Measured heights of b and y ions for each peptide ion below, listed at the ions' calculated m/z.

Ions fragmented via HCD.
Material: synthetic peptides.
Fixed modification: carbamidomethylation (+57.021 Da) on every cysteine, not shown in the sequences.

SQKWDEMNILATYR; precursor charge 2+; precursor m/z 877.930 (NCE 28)
(175.119,14%) (y1)
(216.098,50%) (b2)
(338.182,7%) (y2)
(344.193,17%) (b3)
(439.230,20%) (y3)
(510.267,25%) (y4)
(530.272,34%) (b4)
(623.351,27%) (y5)
(645.299,16%) (b5)
(736.435,11%) (y6)
(770.385,80%) (y12++)
(774.342,7%) (b6)
(834.414,5%) (y13++)
(850.478,25%) (y7)
(905.382,10%) (b7)
(981.519,33%) (y8)
(1019.425,6%) (b8)
(1110.561,32%) (y9)
(1132.509,9%) (b9)
(1225.588,78%) (y10)
(1245.593,5%) (b10)
(1411.667,100%) (y11)
(1539.762,13%) (y12)

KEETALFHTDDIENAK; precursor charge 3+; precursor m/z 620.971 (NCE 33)
(147.113,81%) (y1)
(218.150,45%) (y2)
(258.145,41%) (b2)
(332.193,53%) (y3)
(387.187,17%) (b3)
(461.235,39%) (y4)
(478.745,23%) (b8++)
(521.744,59%) (y9++)
(559.272,18%) (b5)
(574.320,38%) (y5)
(586.783,17%) (b10++)
(595.278,28%) (y10++)
(644.296,100%) (b11++)
(651.820,11%) (y11++)
(687.338,27%) (y12++)
(689.346,37%) (y6)
(700.838,15%) (b12++)
(737.862,23%) (y13++)
(765.360,34%) (b13++)
(802.384,55%) (y14++)
(804.373,58%) (y7)
(819.425,72%) (b7)
(822.381,24%) (b14++)
(857.900,27%) (b15++)
(866.905,65%) (y15++)
(905.421,96%) (y8)
(1042.480,43%) (y9)
(1189.548,25%) (y10)

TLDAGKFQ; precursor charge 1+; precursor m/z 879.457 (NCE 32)
(147.076,8%) (y1)
(215.139,32%) (b2)
(294.145,45%) (y2)
(330.166,100%) (b3)
(401.203,30%) (b4)
(422.240,51%) (y3)
(458.225,29%) (b5)
(479.261,43%) (y4)
(550.298,40%) (y5)
(586.320,30%) (b6)
(665.325,21%) (y6)
(733.388,86%) (b7)

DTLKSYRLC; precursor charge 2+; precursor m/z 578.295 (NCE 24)
(179.048,22%) (y1)
(217.082,21%) (b2)
(292.133,7%) (y2)
(330.166,7%) (b3)
(413.716,41%) (y6++)
(432.732,8%) (b7++)
(448.234,7%) (y3)
(458.261,6%) (b4)
(470.258,48%) (y7++)
(489.274,17%) (b8++)
(520.781,64%) (y8++)
(545.293,9%) (b5)
(611.297,22%) (y4)
(698.329,100%) (y5)
(708.356,1%) (b6)
(826.424,37%) (y6)
(864.457,3%) (b7)
(939.508,8%) (y7)
(977.541,5%) (b8)

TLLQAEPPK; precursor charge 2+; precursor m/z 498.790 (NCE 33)
(147.113,20%) (y1)
(215.139,50%) (b2)
(244.166,14%) (y2)
(341.218,100%) (y3)
(391.724,3%) (y7++)
(470.261,9%) (y4)
(541.298,26%) (y5)
(669.357,32%) (y6)
(782.441,54%) (y7)

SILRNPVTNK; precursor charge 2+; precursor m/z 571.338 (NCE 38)
(147.113,30%) (y1)
(201.123,18%) (b2)
(261.156,31%) (y2)
(292.679,6%) (b5++)
(314.207,3%) (b3)
(341.206,10%) (b6++)
(362.203,27%) (y3)
(390.740,1%) (b7++)
(441.264,3%) (b8++)
(461.272,2%) (y4)
(470.309,29%) (b4)
(527.822,1%) (y9++)
(558.325,6%) (y5)
(584.352,100%) (b5)
(672.367,3%) (y6)
(681.404,14%) (b6)
(780.473,43%) (b7)
(828.469,5%) (y7)
(881.520,20%) (b8)
(941.553,14%) (y8)
(995.563,18%) (b9)

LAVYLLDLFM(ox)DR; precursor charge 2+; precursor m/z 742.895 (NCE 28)
(175.119,14%) (y1)
(185.128,53%) (b2)
(284.197,47%) (b3)
(437.181,18%) (y3)
(447.260,41%) (b4)
(560.344,30%) (b5)
(584.250,31%) (y4)
(697.334,31%) (y5)
(812.361,62%) (y6)
(925.445,100%) (y7)
(1038.529,51%) (y8)
(1201.592,56%) (y9)
(1300.661,12%) (y10)

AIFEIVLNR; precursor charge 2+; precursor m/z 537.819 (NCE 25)
(175.119,3%) (y1)
(185.128,35%) (b2)
(289.162,14%) (y2)
(307.703,2%) (y5++)
(332.197,14%) (b3)
(372.224,1%) (y6++)
(402.246,30%) (y3)
(445.758,54%) (y7++)
(461.239,28%) (b4)
(501.314,58%) (y4)
(574.324,12%) (b5)
(614.398,68%) (y5)
(673.392,8%) (b6)
(743.441,50%) (y6)
(786.476,2%) (b7)
(890.509,100%) (y7)

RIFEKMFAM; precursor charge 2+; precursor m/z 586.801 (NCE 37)
(150.058,47%) (y1)
(221.095,32%) (y2)
(270.192,7%) (b2)
(368.164,4%) (y3)
(403.223,29%) (b6++)
(417.261,15%) (b3)
(476.757,15%) (b7++)
(512.276,7%) (b8++)
(546.303,77%) (b4)
(627.299,5%) (y5)
(674.398,100%) (b5)
(805.439,45%) (b6)
(952.507,11%) (b7)

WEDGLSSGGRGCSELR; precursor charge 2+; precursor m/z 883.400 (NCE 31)
(175.119,22%) (y1)
(288.203,29%) (y2)
(316.129,4%) (b2)
(539.757,3%) (y10++)
(583.273,3%) (y11++)
(668.325,100%) (y13++)
(721.330,5%) (y6)
(725.839,21%) (y14++)
(1478.596,17%) (b14)
(1591.681,6%) (b15)

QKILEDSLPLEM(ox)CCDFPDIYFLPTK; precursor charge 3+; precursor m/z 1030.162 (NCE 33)
(147.113,21%) (y1)
(248.160,17%) (y2)
(345.213,100%) (y3)
(370.245,10%) (b3)
(458.297,33%) (y4)
(483.329,8%) (b4)
(605.366,15%) (y5)
(768.429,15%) (y6)
(814.430,10%) (b7)
(927.515,19%) (b8)
(1093.593,43%) (y9)
(1240.661,13%) (y10)
(1266.694,7%) (b11)
(1355.688,10%) (y11)
(1515.719,8%) (y12)